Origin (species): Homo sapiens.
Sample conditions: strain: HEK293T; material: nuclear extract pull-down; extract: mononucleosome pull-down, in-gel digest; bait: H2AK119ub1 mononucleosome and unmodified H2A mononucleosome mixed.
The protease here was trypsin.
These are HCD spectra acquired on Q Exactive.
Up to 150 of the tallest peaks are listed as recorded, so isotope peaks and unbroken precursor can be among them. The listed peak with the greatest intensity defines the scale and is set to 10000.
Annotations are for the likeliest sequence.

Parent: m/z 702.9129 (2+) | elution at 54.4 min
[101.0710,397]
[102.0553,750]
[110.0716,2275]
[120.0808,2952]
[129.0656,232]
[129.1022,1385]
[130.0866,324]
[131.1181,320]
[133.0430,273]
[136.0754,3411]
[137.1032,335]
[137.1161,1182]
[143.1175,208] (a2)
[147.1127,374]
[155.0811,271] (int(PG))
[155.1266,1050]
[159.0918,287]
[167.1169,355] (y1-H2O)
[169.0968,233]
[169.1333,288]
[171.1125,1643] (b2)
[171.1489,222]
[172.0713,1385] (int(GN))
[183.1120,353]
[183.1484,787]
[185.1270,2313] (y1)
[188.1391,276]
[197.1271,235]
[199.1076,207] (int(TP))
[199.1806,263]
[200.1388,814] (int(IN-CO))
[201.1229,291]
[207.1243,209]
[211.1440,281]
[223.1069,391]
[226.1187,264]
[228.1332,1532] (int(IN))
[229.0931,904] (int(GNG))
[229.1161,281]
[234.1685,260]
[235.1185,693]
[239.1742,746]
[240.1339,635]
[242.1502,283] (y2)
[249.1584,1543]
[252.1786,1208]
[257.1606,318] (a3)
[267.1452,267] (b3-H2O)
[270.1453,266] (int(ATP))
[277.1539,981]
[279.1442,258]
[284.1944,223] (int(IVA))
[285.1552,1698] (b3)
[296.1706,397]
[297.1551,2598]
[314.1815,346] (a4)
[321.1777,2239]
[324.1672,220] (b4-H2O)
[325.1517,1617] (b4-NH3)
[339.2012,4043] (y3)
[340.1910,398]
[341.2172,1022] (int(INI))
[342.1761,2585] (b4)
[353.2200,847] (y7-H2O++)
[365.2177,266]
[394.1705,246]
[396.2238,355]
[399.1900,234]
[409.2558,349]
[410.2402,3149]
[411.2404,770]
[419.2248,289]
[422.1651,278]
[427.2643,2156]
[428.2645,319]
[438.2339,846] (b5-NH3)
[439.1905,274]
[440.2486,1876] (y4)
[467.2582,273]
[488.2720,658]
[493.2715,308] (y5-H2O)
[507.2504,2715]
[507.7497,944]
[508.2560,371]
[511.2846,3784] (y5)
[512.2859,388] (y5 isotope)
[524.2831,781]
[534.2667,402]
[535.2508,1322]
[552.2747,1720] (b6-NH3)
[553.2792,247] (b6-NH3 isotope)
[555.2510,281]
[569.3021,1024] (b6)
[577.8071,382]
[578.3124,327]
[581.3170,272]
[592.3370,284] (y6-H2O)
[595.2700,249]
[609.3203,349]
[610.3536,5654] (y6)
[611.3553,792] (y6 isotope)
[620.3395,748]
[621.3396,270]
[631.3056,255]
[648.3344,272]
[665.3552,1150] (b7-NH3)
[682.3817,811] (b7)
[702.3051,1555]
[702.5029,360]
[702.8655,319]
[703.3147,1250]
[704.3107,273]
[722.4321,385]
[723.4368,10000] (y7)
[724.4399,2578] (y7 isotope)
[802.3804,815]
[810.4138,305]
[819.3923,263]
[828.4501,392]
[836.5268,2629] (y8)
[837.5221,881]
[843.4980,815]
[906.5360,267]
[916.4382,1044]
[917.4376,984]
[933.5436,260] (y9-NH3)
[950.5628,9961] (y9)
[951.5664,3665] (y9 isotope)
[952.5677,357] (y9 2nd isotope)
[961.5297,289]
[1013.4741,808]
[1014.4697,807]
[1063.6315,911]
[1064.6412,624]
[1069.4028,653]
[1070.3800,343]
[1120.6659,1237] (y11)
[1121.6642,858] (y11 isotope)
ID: LGNGINIIVATPGR[Label:13C(6)15N(4)]
ID confidence: 0.99
Close rivals: n/a
Elemental formula: C55[13C]6H107N15[15N]4O18 | Theoretical neutral mass: 1403.8124 Da | Mass error: -0.8 ppm | Explained intensity: 53% | Cleavages seen: 12 of 13 | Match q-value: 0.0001 | Protein: ATP-dependent RNA helicase DDX18 (DDX18, Q9NVP1) | Protein positions: 298-311 | Precursor neutral mass: 1403.811 Da